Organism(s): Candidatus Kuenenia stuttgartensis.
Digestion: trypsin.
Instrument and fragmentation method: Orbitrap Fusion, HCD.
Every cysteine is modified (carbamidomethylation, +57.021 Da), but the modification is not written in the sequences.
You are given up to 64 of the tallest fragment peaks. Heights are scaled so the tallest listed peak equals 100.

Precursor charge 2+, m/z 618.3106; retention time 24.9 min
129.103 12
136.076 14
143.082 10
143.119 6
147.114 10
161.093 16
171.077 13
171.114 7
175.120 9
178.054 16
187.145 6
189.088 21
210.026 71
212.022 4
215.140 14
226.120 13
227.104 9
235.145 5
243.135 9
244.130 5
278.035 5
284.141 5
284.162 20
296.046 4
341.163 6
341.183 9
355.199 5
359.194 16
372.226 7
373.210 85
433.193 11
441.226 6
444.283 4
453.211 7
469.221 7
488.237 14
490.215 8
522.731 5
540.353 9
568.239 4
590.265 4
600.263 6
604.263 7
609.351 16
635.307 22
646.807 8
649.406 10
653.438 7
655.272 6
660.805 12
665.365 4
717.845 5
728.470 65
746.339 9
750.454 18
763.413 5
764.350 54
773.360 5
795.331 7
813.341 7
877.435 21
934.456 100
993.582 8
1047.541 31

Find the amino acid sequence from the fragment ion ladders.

In neutral form, the 2+ precursor at m/z 618.3106 has a mass of 1234.607 Da.

Stepping through the y ions from the C-terminus, beginning from water plus a proton (19.018):
y1 147.114: +128.096 = K
y3 373.210: +226.096 = a gap consistent with E + P
y4 488.237: +115.027 = D
y5 635.307: +147.070 = F
y6 764.350: +129.043 = E
y7 877.435: +113.085 = L/I
y8 934.456: +57.021 = G
y9 1047.541: +113.085 = L/I
Remaining mass between the last y ion and MH+: 188.07 = a gap consistent with G + M, or S + T

b fragments, read from the N-terminus, starting with one proton (1.007):
b2 189.088: +188.081 = a gap consistent with G + M, or S + T
b4 359.194: +170.106 = a gap consistent with A + V, or G + L/I

These singly charged ions give only part of the sequence: [188.081 Da]LGLEFD[226.096 Da]K. I and L are not distinguished.

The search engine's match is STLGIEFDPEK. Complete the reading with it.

ST accounts for the 188.081 gap (calc. 188.080).
PE accounts for the 226.096 gap (calc. 226.095).
Peptide mass: 1234.608 Da (calculated).

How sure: 0.99
Fragment assignments: 147.114 -> y1, 373.210 -> y3, 488.237 -> y4, 635.307 -> y5, 764.350 -> y6, 877.435 -> y7, 934.456 -> y8, 1047.541 -> y9, 189.088 -> b2, 359.194 -> b4, 129.103 -> y1-H2O, 355.199 -> y3-H2O, 746.339 -> y6-H2O, 171.077 -> b2-H2O, 284.162 -> b3-H2O, 341.183 -> b4-H2O, 161.093 -> a2, 143.119 -> int. LG-CO, 171.114 -> int. LG, 187.145 -> int. TL-CO, 215.140 -> int. TL, 227.104 -> int. PE, 243.135 -> int. IE